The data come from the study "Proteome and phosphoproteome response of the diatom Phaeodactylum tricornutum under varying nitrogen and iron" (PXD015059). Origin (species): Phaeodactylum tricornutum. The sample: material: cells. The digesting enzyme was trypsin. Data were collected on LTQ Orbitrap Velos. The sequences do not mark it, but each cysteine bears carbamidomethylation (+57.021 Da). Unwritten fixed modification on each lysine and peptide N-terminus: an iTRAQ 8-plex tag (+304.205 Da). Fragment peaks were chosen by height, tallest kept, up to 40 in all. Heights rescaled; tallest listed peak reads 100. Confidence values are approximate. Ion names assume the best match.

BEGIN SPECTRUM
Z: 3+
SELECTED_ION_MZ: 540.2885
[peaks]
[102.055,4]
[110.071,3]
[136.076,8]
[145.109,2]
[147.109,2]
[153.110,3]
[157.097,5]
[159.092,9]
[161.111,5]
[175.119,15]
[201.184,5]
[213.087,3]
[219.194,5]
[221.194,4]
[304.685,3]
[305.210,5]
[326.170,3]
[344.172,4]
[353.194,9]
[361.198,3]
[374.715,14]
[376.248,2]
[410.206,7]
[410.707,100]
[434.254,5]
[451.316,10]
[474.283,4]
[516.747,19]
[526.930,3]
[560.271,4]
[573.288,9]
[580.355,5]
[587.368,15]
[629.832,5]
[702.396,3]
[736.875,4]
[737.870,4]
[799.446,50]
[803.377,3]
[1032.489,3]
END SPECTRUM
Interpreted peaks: imm. E at 102.055, imm. W at 159.092, y1 at 175.119, int. DP at 213.087, whole tag at 305.210, int. PDL at 326.170, y2-NH3 at 344.172, b3^2 at 353.194, y2 at 361.198, b4^2 at 410.707, b1 at 434.254, y3 at 474.283, b6^2 at 516.747, b7^2 at 573.288, y4 at 587.368, b8^2 at 629.832, y5 at 702.396, y6 at 799.446, b4-NH3 at 803.377, b6 at 1032.489
Plausible peptides:
* ERDDPDLLWR, probability 99%
Modifications: only the fixed ones; Calculated monoisotopic mass: 1617.8418 Da; Mass error: +1.2 ppm; Bonds covered: 8 of 9; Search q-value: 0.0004; Protein: Nuclear pore complex protein Nup155 (PHATRDRAFT_35311, B7FY57); Location: 1469-1478; Organism: Phaeodactylum tricornutum; Precursor neutral mass: 1617.844 Da; Order not fixed by the main ion series: R2-D3